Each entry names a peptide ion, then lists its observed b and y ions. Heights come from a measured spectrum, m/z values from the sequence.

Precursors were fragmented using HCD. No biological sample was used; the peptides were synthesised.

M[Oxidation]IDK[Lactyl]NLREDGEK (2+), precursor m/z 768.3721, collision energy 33
147.113 66 y1
261.127 19 b2
276.155 8 y2
333.177 82 y3
376.154 23 b3
448.204 18 y4
480.253 2 b7++
576.270 4 b4
577.246 6 y5
580.799 42 y9++
638.312 31 y10++
690.313 2 b5
694.854 22 y11++
733.348 29 y6
846.432 18 y7
959.498 4 b7
960.474 40 y8
1088.541 4 b8
1160.591 44 y9
1203.567 26 b9
1260.589 9 b10
1275.618 100 y10
1388.702 11 y11
1389.631 13 b11

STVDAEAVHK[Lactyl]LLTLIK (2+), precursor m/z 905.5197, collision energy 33
147.113 63 y1
189.087 51 b2
260.197 55 y2
288.155 9 b3
373.281 26 y3
403.182 30 b4
474.219 13 b5
474.329 36 y4
519.340 12 y8++
555.775 21 b10++
568.874 3 y9++
587.413 21 y5
603.262 12 b6
604.392 6 y10++
612.317 9 b11++
668.859 3 b12++
668.914 7 y11++
674.299 20 b7
700.497 33 y6
704.432 25 y12++
719.383 17 b13++
761.946 20 y13++
773.368 9 b8
811.480 24 y14++
862.004 4 y15++
900.613 41 y7
910.427 23 b9
1037.672 100 y8
1110.543 50 b10
1136.740 41 y9
1207.777 42 y10
1223.627 58 b11
1336.711 22 b12
1336.820 21 y11
1407.857 18 y12
1437.758 20 b13
1522.884 39 y13
1550.842 10 b14
1621.952 4 y14
1663.927 9 b15

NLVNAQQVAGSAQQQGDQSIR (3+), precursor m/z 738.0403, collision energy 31
175.119 16 y1
228.134 100 b2
288.203 1 y2
327.203 4 b3
375.235 2 y3
441.246 2 b4
503.294 3 y4
512.283 1 b5
618.321 1 y5
637.808 1 y12++
640.341 1 b6
673.326 10 y13++
675.342 7 y6
768.400 2 b7
803.401 13 y7
867.468 1 b8
886.438 2 y17++
931.459 6 y8
938.505 1 b9
995.527 1 b10
1059.518 2 y9
1274.608 2 y12
1345.646 1 y13
1444.714 1 y14

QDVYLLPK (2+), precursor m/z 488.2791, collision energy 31
147.113 18 y1
244.093 8 b2
244.166 100 y2
317.202 2 y5++
343.161 4 b3
357.250 24 y3
366.736 1 y6++
470.334 11 y4
506.225 2 b4
633.397 19 y5
732.465 9 y6
847.492 3 y7

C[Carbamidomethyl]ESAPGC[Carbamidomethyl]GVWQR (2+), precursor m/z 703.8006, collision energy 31
175.119 10 y1
290.081 34 b2
303.178 4 y2
377.113 31 b3
403.192 1 y6++
431.703 1 y7++
448.150 4 b4
480.229 18 y8++
489.257 11 y3
515.748 2 y9++
545.202 1 b5
588.325 1 y4
645.347 7 y5
762.255 1 b7
805.377 5 y6
819.276 1 b8
862.399 10 y7
918.344 1 b9
959.452 100 y8
1030.489 12 y9
1117.521 25 y10
1232.482 1 b11
1246.563 2 y11

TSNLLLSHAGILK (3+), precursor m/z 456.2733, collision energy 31
147.113 78 y1
187.144 1 y3++
189.087 89 b2
260.197 29 y2
303.130 23 b3
319.703 11 y6++
363.219 42 y7++
373.281 4 y3
416.214 10 b4
419.761 59 y8++
430.302 18 y4
476.303 64 y9++
497.769 2 b10++
501.340 45 y5
532.845 34 y10++
589.866 21 y11++
633.382 25 y12++
638.398 38 y6
725.430 100 y7
838.515 87 y8
951.599 59 y9
994.532 2 b10
1064.683 5 y10
1107.616 4 b11
1178.726 1 y11

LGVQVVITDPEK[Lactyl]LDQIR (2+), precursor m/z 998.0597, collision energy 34
171.113 2 b2
175.119 8 y1
270.181 8 b3
288.203 2 y2
398.240 17 b4
416.262 14 y3
497.308 16 b5
531.289 3 y4
535.796 1 y8++
596.377 6 b6
644.373 3 y5
709.461 1 b7
844.489 6 y6
854.462 1 b15++
973.531 2 y7
1070.584 100 y8
1185.611 13 y9
1286.659 31 y10
1399.743 39 y11
1498.811 31 y12
1597.880 9 y13
1725.938 1 y14

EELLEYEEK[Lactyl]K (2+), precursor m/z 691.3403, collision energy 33
147.113 18 y1
259.092 95 b2
347.229 61 y2
372.177 29 b3
476.271 28 y3
485.261 4 b4
605.314 33 y4
768.377 94 y5
897.420 100 y6
1010.504 62 y7
1123.588 25 y8

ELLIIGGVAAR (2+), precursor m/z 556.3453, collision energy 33
175.119 9 y1
243.134 56 b2
246.156 2 y2
317.193 3 y3
322.198 1 y7++
356.218 36 b3
416.262 2 y4
469.302 6 b4
473.283 11 y5
530.305 85 y6
582.386 1 b5
643.389 100 y7
756.473 45 y8
869.557 23 y9
982.641 1 y10

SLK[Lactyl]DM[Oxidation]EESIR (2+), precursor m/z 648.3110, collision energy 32
175.119 64 y1
201.123 35 b2
288.203 16 y2
375.235 32 y3
401.239 42 b3
448.195 3 y7++
504.278 27 y4
548.253 76 y8++
561.255 2 b9++
604.795 9 y9++
633.320 30 y5
663.302 2 b5
780.356 25 y6
792.344 2 b6
895.383 100 y7
921.387 2 b7
1008.419 2 b8
1095.499 62 y8

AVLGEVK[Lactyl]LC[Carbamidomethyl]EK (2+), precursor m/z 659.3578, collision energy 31
147.113 66 y1
171.113 100 b2
276.155 27 y2
284.197 11 b3
385.226 6 b7++
424.731 4 y6++
470.261 5 b5
569.329 5 b6
769.445 2 b7
848.455 3 y6
1034.519 13 y8

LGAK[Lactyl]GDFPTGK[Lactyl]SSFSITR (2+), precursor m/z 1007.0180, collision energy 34
171.113 8 b2
175.119 12 y1
242.150 5 b3
276.167 7 y2
389.251 3 y3
442.266 7 b4
476.283 9 y4
499.287 3 b5
578.304 1 y10++
614.314 5 b6
623.351 5 y5
626.830 5 y11++
700.364 3 y12++
710.383 7 y6
761.383 2 b7
797.415 21 y7
997.531 4 y8
1054.553 18 y9
1155.600 10 y10
1216.621 2 b11
1252.653 100 y11
1399.722 26 y12
1514.749 8 y13
1571.770 30 y14
1771.886 1 y15

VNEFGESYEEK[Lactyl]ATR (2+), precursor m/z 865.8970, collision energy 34
175.119 21 y1
214.119 49 b2
276.167 9 y2
343.161 36 b3
347.204 16 y3
490.230 2 b4
547.320 21 y4
676.294 1 b6
676.362 23 y5
805.405 28 y6
968.468 33 y7
1055.500 78 y8
1184.543 25 y9
1241.564 100 y10
1388.633 52 y11
1517.675 20 y12
1631.718 2 y13